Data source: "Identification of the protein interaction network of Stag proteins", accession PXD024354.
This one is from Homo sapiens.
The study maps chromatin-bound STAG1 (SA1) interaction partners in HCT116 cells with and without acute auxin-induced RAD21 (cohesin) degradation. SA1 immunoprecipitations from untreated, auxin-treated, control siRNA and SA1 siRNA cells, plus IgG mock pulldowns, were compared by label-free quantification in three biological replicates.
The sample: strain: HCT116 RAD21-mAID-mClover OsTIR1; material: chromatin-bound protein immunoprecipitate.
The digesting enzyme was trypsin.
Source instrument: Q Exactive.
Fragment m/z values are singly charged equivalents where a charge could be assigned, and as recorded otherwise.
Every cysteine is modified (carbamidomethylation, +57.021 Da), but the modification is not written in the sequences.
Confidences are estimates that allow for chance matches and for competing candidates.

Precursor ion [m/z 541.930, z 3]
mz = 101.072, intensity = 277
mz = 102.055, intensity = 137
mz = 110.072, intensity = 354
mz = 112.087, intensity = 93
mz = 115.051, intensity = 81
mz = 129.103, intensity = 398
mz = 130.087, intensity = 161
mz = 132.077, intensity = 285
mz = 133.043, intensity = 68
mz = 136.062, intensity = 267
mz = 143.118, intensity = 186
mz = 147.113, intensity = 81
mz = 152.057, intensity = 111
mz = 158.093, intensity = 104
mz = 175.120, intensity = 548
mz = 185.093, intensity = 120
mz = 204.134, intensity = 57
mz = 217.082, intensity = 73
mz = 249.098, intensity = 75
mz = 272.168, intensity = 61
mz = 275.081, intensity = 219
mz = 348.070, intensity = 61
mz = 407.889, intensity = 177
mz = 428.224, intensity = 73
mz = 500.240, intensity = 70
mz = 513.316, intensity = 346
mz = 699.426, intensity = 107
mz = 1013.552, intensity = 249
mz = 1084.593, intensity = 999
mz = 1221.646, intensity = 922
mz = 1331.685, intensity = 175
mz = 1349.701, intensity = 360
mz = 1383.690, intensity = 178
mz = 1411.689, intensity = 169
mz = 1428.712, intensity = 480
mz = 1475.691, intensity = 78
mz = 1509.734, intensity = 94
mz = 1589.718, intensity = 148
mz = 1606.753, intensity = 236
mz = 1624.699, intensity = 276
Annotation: 101.072 (Imm-Q), 102.055 (Imm-E), 110.072 (Imm-H), 112.087 (Imm-R-NH3), 133.043 (Imm-C(cam)), 158.093 (y1-NH3+), 175.120 (y1+), 272.168 (y5++), 275.081 (b2+), 407.889 (y11+++), 699.426 (y6+), 1013.552 (y9+), 1084.593 (y10+), 1221.646 (y11+), 1331.685 (y12-H2O+), 1349.701 (y12+), 1509.734 (y13+)
Matches:
* NCQHANAERPTVAR | 99%
PTMs: only the fixed ones
Monoisotopic mass: 1622.7696 Da
Cleavages seen: 8 of 13
Species: Homo sapiens
Residues the ladder does not order: N6-E8, P10-A13